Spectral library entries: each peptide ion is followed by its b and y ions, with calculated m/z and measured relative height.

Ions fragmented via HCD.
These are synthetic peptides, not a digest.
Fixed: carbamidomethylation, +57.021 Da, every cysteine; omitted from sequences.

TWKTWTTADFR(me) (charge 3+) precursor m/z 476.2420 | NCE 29
189.135 6 y1+
261.637 3 y4++
288.134 22 b2+
312.161 4 y5++
336.203 100 y2+
352.182 1 b5++
416.229 7 b3+
451.230 34 y3+
517.277 10 b4+
522.267 43 y4+
570.296 17 y9++
623.315 56 y5+
663.336 5 y10++
703.356 3 b5+
724.362 18 y6+
804.404 9 b6+
910.442 9 y7+
1011.489 16 y8+

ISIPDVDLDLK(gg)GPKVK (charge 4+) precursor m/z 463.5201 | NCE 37
147.113 25 y1+
201.123 100 b2+
236.168 1 y4++
246.181 19 y2+
264.679 2 y5++
314.207 7 b3+
374.276 6 y3+
385.748 12 y6++
411.260 4 b4+
442.290 19 y7++
471.329 20 y4+
499.803 21 y8++
513.291 5 y13+++
526.287 12 b5+
528.350 94 y5+
556.345 12 y9++
613.859 13 y10++
663.393 5 y11++
720.906 7 y12++
740.383 3 b7+
770.488 40 y6+
883.572 19 y7+
998.599 25 y8+
1111.683 6 y9+
1226.710 7 y10+
1325.779 2 y11+
1440.806 1 y12+

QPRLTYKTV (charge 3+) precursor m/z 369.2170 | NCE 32
118.086 81 y1+
219.134 85 y2+
248.156 15 b4++
347.229 59 y3+
382.220 33 b3+
444.259 33 b7++
489.293 37 y8++
494.782 85 b8++
510.292 30 y4+
759.415 100 b6+

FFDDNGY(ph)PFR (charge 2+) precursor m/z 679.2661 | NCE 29
175.119 14 y1+
295.144 16 b2+
410.171 4 b3+
419.240 45 y3+
525.198 5 b4+
605.732 5 y9++
662.270 12 y4+
719.291 40 y5+
833.334 30 y6+
948.361 30 y7+
1063.388 100 y8+
1210.456 15 y9+

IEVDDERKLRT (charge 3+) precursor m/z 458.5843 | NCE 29
243.134 17 b2+
337.227 3 y5++
401.748 29 y6++
459.262 13 y7++
516.775 12 y8++
566.309 100 y9++
630.831 91 y10++

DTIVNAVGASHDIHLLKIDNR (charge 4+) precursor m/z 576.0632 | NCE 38
175.119 12 y1+
217.082 37 b2+
289.162 100 y2+
330.166 8 b3+
404.189 12 y3+
436.272 2 y7++
458.593 2 y11+++
487.604 2 y12+++
504.801 4 y8++
517.273 21 y4+
530.290 8 y14+++
543.277 1 b5+
561.343 7 y9++
563.313 6 y15+++
586.992 3 y16+++
614.314 2 b6+
618.857 7 y10++
645.368 38 y5+
647.325 4 b13++
687.386 14 y11++
713.383 2 b7+
729.406 2 y20+++
730.902 23 y12++
758.452 42 y6+
766.421 6 y13++
770.404 2 b8+
794.931 77 y14++
844.466 30 y15++
871.536 30 y7+
879.984 12 y16++
928.473 4 b10+
937.006 10 y17++
1008.595 36 y8+
1121.679 20 y9+
1236.706 16 y10+
1373.765 3 y11+
1460.797 2 y12+

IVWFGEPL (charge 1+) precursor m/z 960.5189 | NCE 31
132.102 7 y1+
213.160 22 b2+
229.155 100 y2+
358.197 3 y3+
399.239 53 b3+
546.307 26 b4+
562.287 3 y5+
603.329 9 b5+
732.372 16 b6+
748.366 5 y6+

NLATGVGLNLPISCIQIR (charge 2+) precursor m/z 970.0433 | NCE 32
175.119 6 y1+
228.134 24 b2+
288.203 3 y2+
299.171 14 b3+
400.219 4 b4+
416.262 6 y3+
457.241 4 b5+
529.346 3 y4+
556.309 6 b6+
613.330 3 b7+
689.376 6 y5+
726.414 4 b8+
776.408 14 y6+
840.457 2 b9+
889.492 3 y7+
953.541 4 b10+
986.545 100 y8+
1099.629 20 y9+
1213.672 34 y10+
1326.756 11 y11+
1383.778 59 y12+
1482.846 8 y13+
1539.868 16 y14+
1640.915 11 y15+
1711.952 4 y16+

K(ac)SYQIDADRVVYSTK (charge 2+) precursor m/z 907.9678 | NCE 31
147.113 21 y1+
248.160 45 y2+
258.145 90 b2+
335.193 73 y3+
421.208 50 b3+
498.256 71 y4+
549.267 46 b4+
560.275 24 b9++
597.324 12 y5+
662.351 15 b5+
696.393 14 y6+
779.399 66 y13++
822.915 48 y14++
1038.558 55 y9+
1153.585 92 y10+
1266.669 100 y11+
1317.680 83 b11+
1394.727 44 y12+
1480.743 47 b12+
1557.791 40 y13+
1644.823 15 y14+

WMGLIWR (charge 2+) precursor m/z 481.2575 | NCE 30
175.119 9 y1+
318.127 4 b2+
361.198 7 y2+
375.149 4 b3+
474.282 12 y3+
587.366 10 y4+
644.388 100 y5+
775.428 49 y6+

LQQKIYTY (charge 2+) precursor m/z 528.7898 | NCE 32
182.081 100 y1+
242.150 79 b2+
283.129 82 y2+
370.208 12 b3+
387.729 2 b6++
438.253 3 b7++
446.192 8 y3+
472.248 5 y7++
498.303 18 b4+
559.276 2 y4+
611.388 32 b5+
687.371 28 y5+
774.451 22 b6+
815.430 45 y6+
875.499 9 b7+
943.488 7 y7+

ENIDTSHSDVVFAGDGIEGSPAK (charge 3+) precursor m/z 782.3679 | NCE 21
147.113 3 y1+
244.093 8 b2+
315.203 19 y3+
357.177 2 b3+
402.235 8 y4+
459.256 19 y5+
465.730 3 y10++
472.204 1 b4+
500.204 3 b9++
501.249 14 y11++
549.739 19 b10++
574.783 44 y12++
588.299 32 y6+
599.273 35 b11++
624.317 5 y13++
672.807 39 b12++
701.383 9 y7+
708.326 36 b13++
736.836 9 b14++
758.404 27 y8+
794.350 10 b15++
822.860 16 b16++
873.431 22 y9+
879.402 8 b17++
930.453 100 y10+
937.450 2 y19++
943.924 6 b18++
972.435 3 b19++
994.963 9 y20++
999.401 5 b9+
1001.490 43 y11+
1015.951 6 b20++
1051.505 5 y21++
1098.470 26 b10+
1099.995 2 b22++
1148.558 34 y12+
1197.538 49 b11+
1247.627 3 y13+
1344.607 9 b12+
1415.644 4 b13+
1644.714 1 b16+

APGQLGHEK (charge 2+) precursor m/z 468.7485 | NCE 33
147.113 29 y1+
169.097 13 b2+
226.119 6 b3+
276.155 10 y2+
354.177 3 b4+
384.704 4 y7++
413.214 8 y3+
433.230 100 y8++
470.236 24 y4+
583.320 26 y5+
661.342 4 b7+
711.378 9 y6+
768.400 83 y7+
865.453 9 y8+